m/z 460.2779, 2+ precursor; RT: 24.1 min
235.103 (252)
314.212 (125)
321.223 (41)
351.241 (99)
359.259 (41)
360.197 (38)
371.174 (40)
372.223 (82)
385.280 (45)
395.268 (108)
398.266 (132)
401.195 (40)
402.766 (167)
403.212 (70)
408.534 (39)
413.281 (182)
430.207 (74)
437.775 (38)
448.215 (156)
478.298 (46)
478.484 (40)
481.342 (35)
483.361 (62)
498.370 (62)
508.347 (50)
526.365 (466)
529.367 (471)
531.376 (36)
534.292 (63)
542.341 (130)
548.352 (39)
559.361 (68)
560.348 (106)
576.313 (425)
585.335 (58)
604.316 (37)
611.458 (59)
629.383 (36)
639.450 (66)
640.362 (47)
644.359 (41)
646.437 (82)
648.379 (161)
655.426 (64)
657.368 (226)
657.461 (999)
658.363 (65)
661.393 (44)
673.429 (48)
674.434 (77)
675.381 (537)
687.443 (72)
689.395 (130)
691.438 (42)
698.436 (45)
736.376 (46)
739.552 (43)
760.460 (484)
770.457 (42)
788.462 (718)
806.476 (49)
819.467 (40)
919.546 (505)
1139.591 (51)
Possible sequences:
1) DFKGKVLI | secure, 99%
Modifications: none; Elemental formula: C44H74N10O11; Error: -13.7 ppm; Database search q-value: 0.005; Organism: Homo sapiens; Observed mass: 918.541 Da; Residues whose order the peaks leave open: none
Assignments: {"657.461": "y6", "788.462": "b7", "675.381": "b6", "919.546": "parent", "760.460": "a7", "529.367": "y5", "576.313": "b5", "235.103": "a2", "657.368": "b6-H2O", "413.281": "int KGKV", "402.766": "y7²⁺", "448.215": "b4", "314.212": "int KGK", "430.207": "b4-H2O", "658.363": "b6-H2O iso1", "770.457": "b7-H2O"}

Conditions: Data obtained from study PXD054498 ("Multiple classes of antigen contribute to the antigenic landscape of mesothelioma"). The sample comes from Homo sapiens. Which protease was used? None; the peptides were measured undigested. The peptides were measured on Bruker Daltonics timsTOF series.